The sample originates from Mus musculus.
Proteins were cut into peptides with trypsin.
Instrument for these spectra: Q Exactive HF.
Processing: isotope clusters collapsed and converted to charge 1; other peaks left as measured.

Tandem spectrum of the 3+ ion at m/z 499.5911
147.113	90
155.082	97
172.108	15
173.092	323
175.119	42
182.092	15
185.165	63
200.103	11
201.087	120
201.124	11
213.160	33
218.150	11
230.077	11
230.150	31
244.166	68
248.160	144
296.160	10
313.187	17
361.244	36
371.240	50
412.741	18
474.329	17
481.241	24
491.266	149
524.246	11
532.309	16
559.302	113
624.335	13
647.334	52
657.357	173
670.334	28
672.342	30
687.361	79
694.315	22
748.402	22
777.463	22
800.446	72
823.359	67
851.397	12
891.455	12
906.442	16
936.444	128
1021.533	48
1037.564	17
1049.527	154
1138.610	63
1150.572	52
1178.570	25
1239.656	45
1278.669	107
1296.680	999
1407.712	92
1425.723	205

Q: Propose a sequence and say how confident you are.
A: AEGTTYRDELLTK 99%

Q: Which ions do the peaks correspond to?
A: y11 (1296.680) | a2 (173.092) | y12 (1425.723) | y2 (248.160) | b2 (201.087) | y11-H2O (1278.669) | y12-H2O (1407.712) | y1 (147.113) | y9 (1138.610) | y10 (1239.656) | y3 (361.244) | y2-H2O (230.150) | y8 (1037.564) | y4 (474.329)

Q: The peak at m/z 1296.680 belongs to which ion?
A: The annotation at m/z 1296.680 is y11, which stands for the last 11 residues (GTTYRDELLTK), charge 1+.

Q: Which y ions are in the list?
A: y1, y2, y3, y4, y8, y9, y10, y11 and y12.

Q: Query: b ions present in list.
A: b2.